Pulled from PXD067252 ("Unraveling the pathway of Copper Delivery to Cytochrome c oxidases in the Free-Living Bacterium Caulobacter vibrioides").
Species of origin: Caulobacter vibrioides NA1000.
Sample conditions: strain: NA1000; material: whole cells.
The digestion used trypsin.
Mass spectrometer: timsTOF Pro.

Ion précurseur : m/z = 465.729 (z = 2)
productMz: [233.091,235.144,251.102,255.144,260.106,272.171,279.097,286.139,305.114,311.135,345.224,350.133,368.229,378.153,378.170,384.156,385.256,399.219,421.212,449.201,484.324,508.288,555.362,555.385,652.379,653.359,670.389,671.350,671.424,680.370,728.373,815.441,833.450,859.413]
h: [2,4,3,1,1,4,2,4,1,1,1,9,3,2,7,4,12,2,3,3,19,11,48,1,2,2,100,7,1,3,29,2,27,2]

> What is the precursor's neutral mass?
Evaluating 2 × (m/z − 1.00728) gives 929.443 Da.

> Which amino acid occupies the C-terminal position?
R = arginine.

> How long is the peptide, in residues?
The peptide has 8 residues.

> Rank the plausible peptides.
AMGYYLGR (confidence 99%)

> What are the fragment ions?
- b(3), 260.106
- y(3), 345.224
- y(4), 508.288
- y(5), 671.350
- y(6), 728.373
- y(7), 859.413

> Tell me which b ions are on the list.
b3.

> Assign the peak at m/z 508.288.
You are looking at y(4) at m/z 508.288, which corresponds to the last 4 residues (YLGR), charge 1+.

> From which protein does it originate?
DNA-directed DNA polymerase (CCNA_03867, A0A0H3CCP5), residues 259 to 266.